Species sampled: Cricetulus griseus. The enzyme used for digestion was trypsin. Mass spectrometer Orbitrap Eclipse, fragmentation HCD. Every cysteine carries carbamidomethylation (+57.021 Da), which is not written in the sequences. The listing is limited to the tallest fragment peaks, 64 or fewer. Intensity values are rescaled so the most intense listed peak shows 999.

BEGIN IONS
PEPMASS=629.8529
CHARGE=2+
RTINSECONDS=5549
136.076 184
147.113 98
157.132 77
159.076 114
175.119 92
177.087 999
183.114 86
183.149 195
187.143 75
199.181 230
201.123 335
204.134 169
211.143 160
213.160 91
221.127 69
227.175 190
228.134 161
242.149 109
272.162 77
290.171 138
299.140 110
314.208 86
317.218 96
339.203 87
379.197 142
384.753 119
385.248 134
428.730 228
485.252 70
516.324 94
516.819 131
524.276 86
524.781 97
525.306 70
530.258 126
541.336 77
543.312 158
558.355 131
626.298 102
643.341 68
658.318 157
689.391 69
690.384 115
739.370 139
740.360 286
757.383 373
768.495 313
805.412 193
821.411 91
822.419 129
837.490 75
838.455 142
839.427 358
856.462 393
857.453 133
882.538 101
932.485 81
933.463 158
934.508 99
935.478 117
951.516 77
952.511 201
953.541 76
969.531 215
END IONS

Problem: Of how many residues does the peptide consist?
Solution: Its length is 12 residues.

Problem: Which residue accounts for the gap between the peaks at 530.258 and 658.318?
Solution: The residue matching the gap of 128.060 is glutamine (Q), residue mass 128.059.

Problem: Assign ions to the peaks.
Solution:
* 159.076 = y2-H2O
* 177.087 = y2
* 183.114 = int LS-H2O
* 199.181 = int LL-CO
* 201.123 = int LS
* 213.160 = int VL
* 227.175 = int LL
* 228.134 = b2
* 272.162 = y3-H2O
* 290.171 = y3
* 314.208 = int LLS
* 385.248 = y4-H2O
* 530.258 = b5
* 658.318 = b6
* 739.370 = b7-H2O
* 740.360 = b7-NH3
* 757.383 = b7
* 838.455 = b8-H2O
* 839.427 = b8-NH3
* 856.462 = b8
* 951.516 = b9-H2O
* 952.511 = b9-NH3
* 969.531 = b9

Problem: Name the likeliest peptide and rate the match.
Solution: LNSNTQVVLLSA (very strong)

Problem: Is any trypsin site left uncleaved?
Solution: No site was missed.

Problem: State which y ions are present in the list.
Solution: y2 and y3.

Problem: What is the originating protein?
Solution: RNA helicase (LOC100769812, A0A8C2LSK1), residues 203 to 214; it is shared, with other genes numbering 1.

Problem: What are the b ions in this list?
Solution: b2, b5, b6, b7, b8 and b9.